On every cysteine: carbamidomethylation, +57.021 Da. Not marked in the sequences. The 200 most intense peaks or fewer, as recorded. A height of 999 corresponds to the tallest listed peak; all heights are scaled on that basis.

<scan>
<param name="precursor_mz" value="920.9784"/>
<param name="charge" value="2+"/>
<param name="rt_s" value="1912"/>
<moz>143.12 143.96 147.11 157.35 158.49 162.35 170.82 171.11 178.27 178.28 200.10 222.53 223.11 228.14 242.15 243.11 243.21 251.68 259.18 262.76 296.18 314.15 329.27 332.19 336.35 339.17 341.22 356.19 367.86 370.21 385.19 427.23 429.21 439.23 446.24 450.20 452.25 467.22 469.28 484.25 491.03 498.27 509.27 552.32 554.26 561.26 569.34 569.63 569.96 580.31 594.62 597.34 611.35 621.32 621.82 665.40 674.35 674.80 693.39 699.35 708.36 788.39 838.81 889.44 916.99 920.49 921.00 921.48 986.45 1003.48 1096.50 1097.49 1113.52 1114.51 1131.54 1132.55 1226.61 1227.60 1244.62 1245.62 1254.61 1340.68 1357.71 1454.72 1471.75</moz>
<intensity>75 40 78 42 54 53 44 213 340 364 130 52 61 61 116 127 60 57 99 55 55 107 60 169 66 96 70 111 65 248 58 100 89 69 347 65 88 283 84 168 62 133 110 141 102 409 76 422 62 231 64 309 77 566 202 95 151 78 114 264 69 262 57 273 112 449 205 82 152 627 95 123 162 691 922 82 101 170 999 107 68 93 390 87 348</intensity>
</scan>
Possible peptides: {"VAAQNLIQNTNIDNGQK": "99%"}
Calculated mass: 1839.9439 Da
Bonds covered: 14 of 16
Explained peaks:
- 143.12: a2+
- 147.11: y1+
- 171.11: b2+
- 200.10: int AQ
- 228.14: int NL
- 242.15: b3+
- 243.11: int QN
- 314.15: int AQN
- 332.19: y3+
- 341.22: int NLI
- 356.19: int QNL
- 370.21: b4+
- 385.19: int AAQN
- 427.23: int AQNL
- 429.21: y4-NH3+
- 446.24: y4+
- 467.22: b5-NH3+
- 469.28: int QNLI
- 484.25: b5+
- 561.26: y5+
- 569.34: a6+
- 580.31: b6-NH3+
- 597.34: b6+
- 674.35: y6+
- 693.39: b7-NH3+
- 788.39: y7+
- 889.44: y8+
- 986.45: y9-NH3+
- 1003.48: y9+
- 1113.52: y10-H2O+
- 1114.51: y10-NH3+
- 1131.54: y10+
- 1132.55: y10+ iso1
- 1226.61: y11-H2O+
- 1227.60: y11-NH3+
- 1244.62: y11+
- 1245.62: y11+ iso1
- 1340.68: y12-NH3+
- 1357.71: y12+
- 1454.72: y13-NH3+
- 1471.75: y13+

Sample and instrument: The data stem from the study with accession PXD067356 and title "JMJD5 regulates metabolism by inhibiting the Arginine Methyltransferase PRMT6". The study covers Homo sapiens and Mus musculus. The sample: genotype: JMJD5 wild type. The peptides come from proteins digested with trypsin. The peptide ions were fragmented by HCD; the mass spectrometer was Orbitrap Fusion Lumos.